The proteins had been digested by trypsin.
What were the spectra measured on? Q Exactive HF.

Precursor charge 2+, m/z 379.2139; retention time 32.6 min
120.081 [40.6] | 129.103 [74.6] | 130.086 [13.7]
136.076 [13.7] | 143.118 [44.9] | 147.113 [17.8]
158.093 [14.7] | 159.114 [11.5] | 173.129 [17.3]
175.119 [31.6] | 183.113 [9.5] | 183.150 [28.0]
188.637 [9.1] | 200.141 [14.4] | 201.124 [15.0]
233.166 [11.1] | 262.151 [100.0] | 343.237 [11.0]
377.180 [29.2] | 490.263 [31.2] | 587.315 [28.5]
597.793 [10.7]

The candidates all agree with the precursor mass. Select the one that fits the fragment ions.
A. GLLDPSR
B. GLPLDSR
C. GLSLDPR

B; GLPLDSR. Ion matches (b and y): 3 for A, 5 for B and 2 for C.

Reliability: confident, 99%
Assignments: 143.118 -> a2; 158.093 -> y1-NH3; 175.119 -> y1; 262.151 -> y2; 377.180 -> y3; 490.263 -> y4; 587.315 -> y5